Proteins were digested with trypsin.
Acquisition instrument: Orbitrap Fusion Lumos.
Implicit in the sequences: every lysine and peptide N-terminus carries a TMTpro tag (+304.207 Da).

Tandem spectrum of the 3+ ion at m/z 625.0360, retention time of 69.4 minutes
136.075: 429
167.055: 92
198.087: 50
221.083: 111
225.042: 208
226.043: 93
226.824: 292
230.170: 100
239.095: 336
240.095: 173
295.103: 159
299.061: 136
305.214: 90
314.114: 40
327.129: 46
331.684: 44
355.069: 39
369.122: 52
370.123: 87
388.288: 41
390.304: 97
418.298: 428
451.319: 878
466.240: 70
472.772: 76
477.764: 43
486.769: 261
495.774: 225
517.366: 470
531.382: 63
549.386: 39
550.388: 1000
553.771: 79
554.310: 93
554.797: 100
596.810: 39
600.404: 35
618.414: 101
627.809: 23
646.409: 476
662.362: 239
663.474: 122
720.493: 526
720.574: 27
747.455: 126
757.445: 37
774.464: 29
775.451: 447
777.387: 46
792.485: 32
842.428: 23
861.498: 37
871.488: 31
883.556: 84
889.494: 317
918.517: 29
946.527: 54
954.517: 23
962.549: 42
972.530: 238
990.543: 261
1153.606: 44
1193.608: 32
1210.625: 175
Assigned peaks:
y1 +K	451.32
y2 +V	550.39
y3 +I	663.47
y4 +G	720.49
y5 +Y	883.56
b1 +I	418.30
b2 +V	517.37
b3 +E	646.41
b4 +E	775.45
b5 +N	889.49
b6 +T	990.54
b7 +Y	1153.61
b8 +G	1210.63
b4-H2O	757.45
b5-H2O	871.49
b6-H2O	972.53
b8-NH3	1193.61
a1	390.30
a3	618.41
a4	747.46
a5	861.50
a6	962.55
immonium Y	136.08
tag ion	305.21
Rank 1: IVEENTYGIVK
Match confidence: firm
Mods: only the fixed ones
Matched intensity: 63%
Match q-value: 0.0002
Neutral mass: 1872.086 Da
Order taken from the database: none